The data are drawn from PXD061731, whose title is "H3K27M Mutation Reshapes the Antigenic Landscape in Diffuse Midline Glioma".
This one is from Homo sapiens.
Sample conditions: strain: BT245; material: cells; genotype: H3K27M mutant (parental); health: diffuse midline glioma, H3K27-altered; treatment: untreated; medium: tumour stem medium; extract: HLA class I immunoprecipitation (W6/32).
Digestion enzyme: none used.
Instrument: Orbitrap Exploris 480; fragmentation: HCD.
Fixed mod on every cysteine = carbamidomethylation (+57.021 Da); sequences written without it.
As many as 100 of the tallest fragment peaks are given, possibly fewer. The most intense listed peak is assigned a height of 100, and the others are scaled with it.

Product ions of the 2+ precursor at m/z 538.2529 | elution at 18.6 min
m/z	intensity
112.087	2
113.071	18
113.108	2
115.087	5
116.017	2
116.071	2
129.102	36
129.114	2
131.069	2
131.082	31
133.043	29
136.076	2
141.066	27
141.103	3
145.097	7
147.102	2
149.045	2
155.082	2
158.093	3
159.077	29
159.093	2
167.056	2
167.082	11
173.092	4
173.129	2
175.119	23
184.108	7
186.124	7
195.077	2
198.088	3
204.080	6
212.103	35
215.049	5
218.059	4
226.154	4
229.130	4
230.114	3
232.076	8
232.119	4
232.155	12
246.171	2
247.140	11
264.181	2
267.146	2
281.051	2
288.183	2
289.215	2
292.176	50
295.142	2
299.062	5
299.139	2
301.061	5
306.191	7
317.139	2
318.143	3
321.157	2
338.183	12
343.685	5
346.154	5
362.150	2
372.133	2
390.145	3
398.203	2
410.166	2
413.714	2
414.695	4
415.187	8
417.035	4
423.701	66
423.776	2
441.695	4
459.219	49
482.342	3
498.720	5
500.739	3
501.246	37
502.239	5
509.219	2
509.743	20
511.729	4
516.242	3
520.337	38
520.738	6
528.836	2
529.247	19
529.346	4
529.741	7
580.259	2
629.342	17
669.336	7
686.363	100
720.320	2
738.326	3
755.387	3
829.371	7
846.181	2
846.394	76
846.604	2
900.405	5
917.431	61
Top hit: GTACGKYYR (99%)
Modifications: only the fixed ones; Elemental formula: C46H70N14O14S; Calculated mass: 1074.4917 Da; Error: -0.4 ppm; Matched intensity: 70%; Bonds covered: 8 of 8; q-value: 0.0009; From protein: Large ribosomal subunit protein eL30 (RPL30, P62888)
Matched peaks: 686.363 is y5; 846.394 is y6; 423.701 is y6 2+; 917.431 is y7; 459.219 is y7 2+; 501.246 is y3; 212.103 is b3-H2O; 131.082 is a2; 159.077 is b2; 133.043 is imm C(cam); 141.066 is b2-H2O; 175.119 is y1; 509.743 is y8 2+; 529.247 is p-H2O 2+; 629.342 is y4; 338.183 is y2; 415.187 is y6-NH3 2+; 232.076 is int. AC; 186.124 is int. GK; 829.371 is y6-NH3; 529.741 is p-NH3 2+; 145.097 is int. TA-CO; 669.336 is y5-NH3; 204.080 is int. AC-CO; 346.154 is int. CGK; 343.685 is y5 2+; 900.405 is y7-NH3; 173.092 is int. TA; 218.059 is int. CG; 230.114 is b3; 500.739 is y8-H2O 2+; 158.093 is y1-NH3; 390.145 is b4; 738.326 is b7; 509.219 is int. CGKY; 136.076 is imm Y; 720.320 is b7-H2O; 372.133 is b4-H2O; 362.150 is a4; 112.087 is imm R-NH3; 321.157 is y2-NH3; 129.114 is imm R; 155.082 is int. TA-H2O